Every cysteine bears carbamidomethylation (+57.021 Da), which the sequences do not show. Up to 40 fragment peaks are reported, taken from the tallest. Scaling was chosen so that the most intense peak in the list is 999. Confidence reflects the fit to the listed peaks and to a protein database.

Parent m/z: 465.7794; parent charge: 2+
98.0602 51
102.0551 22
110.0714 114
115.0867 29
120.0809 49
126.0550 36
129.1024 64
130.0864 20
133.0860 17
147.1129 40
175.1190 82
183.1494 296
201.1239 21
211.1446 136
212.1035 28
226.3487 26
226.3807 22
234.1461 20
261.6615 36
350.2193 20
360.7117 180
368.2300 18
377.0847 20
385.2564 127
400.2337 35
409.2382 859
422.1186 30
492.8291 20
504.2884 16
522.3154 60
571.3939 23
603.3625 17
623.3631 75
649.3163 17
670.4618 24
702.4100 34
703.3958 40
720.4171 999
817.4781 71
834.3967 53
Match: LPPTHPIR - 99%
PTMs: none
Calculated monoisotopic mass: 929.5447 Da
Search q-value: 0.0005
Protein: 14-3-3 protein epsilon (YWHAE, P62258)
Taxon: Homo sapiens
Precursor neutral mass: 929.544 Da
Specificity: one end was not made by the enzyme
Assignments: 175.1190 -> y1 | 385.2564 -> y3 | 522.3154 -> y4 | 261.6615 -> y4^2 | 623.3631 -> y5 | 720.4171 -> y6 | 360.7117 -> y6^2 | 211.1446 -> b2 | 368.2300 -> y3-NH3 | 702.4100 -> y6-H2O | 703.3958 -> y6-NH3 | 400.2337 -> y7-H2O^2 | 183.1494 -> a2 | 110.0714 -> immonium H

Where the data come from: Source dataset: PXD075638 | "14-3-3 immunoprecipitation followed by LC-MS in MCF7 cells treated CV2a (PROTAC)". Biological source: Homo sapiens. Experimental condition: strain: MCF7; material: cells; extract: pan-14-3-3 immunoprecipitation. The digesting enzyme was trypsin. The instrument was Orbitrap Exploris 480, and the fragmentation method was HCD.